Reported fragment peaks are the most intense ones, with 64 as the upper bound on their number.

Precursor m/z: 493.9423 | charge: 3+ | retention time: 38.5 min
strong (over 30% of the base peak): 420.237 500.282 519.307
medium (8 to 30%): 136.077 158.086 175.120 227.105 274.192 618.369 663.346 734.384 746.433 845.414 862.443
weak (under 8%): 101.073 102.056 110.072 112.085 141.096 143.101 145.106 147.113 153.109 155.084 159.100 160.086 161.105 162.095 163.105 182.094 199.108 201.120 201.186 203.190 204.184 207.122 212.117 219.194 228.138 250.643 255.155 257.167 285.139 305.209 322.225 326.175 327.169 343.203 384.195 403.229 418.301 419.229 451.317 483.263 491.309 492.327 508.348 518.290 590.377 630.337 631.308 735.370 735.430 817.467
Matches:
  (itraq8)-DVVQAYPEVR: confident, 99%
Formula: C59[13C]7H106N17[15N]O20
Monoisotopic mass: 1478.8036 Da
Precursor mass error: +1.0 ppm
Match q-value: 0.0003
Source protein: ATP-dependent RNA helicase A (DHX9, Q08211)
Precursor neutral mass: 1478.805 Da
Order not shown by the fragments: none
Fragment matches:
m/z 175.120: y1
m/z 274.192: y2
m/z 403.229: y3
m/z 500.282: y4
m/z 250.643: y4²⁺
m/z 663.346: y5
m/z 734.384: y6
m/z 862.443: y7
m/z 420.237: b1
m/z 519.307: b2
m/z 618.369: b3
m/z 746.433: b4
m/z 817.467: b5
m/z 483.263: y4-NH3
m/z 845.414: y7-NH3
m/z 491.309: a2
m/z 590.377: a3
m/z 102.056: E immonium
m/z 112.085: R-NH3 immonium
m/z 136.077: Y immonium

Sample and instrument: Sample source (organism): Homo sapiens. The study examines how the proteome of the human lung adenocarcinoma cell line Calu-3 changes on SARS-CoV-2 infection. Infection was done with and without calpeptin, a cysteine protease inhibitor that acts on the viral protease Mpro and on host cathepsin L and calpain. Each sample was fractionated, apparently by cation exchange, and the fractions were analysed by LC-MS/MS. Experimental condition: strain: Calu-3; material: cells. Proteolysis: trypsin. MS/MS acquired on TripleTOF 5600.